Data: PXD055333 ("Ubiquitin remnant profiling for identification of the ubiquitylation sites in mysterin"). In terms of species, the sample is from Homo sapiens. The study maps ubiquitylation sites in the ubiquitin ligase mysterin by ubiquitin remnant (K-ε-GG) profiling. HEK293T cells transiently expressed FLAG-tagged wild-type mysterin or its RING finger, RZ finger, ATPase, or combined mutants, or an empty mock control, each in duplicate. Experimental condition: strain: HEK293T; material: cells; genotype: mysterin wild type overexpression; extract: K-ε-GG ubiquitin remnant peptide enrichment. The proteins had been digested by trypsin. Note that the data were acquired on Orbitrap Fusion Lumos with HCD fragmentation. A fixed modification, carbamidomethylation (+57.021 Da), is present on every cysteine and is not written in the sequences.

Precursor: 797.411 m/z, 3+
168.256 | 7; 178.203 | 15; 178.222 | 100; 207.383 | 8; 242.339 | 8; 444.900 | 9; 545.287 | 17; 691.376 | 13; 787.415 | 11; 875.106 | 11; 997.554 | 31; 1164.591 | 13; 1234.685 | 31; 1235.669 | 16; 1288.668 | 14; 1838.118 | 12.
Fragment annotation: 545.287: y4, 787.415: y5, 997.554: y7, 1288.668: y10
Suggested sequence: TGSEMLQELLGFSPLK[GG]PLCR - tentative